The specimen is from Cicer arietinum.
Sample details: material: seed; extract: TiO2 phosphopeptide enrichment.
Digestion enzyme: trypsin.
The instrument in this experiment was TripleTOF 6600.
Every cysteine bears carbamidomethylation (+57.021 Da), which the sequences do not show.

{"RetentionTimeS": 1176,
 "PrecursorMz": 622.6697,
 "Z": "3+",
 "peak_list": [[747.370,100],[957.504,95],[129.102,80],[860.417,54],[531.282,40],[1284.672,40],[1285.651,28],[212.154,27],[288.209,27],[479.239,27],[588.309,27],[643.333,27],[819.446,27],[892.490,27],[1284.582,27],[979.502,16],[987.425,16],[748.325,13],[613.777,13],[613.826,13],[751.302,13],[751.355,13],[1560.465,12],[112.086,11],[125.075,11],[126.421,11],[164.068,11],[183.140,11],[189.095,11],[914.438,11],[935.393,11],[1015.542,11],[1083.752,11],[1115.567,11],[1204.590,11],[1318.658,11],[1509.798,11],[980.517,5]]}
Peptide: VEKPKPETPISENEIR
Estimated probability: 90%
Mods: none | Chemical formula: C81H136N22O28 | Monoisotopic mass: 1864.9894 Da | Matched intensity: 35% | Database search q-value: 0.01 | Precursor neutral mass: 1864.987 Da | Order taken from the database: V1-E2, P4-T8, P9-I10, S11-E12, N13-E14, I15-R16
Annotated peaks: [(747.370, "y6"), (957.504, "y8"), (531.282, "y4"), (288.209, "y2"), (819.446, "y14²⁺"), (892.490, "b8-NH3"), (1509.798, "y13")]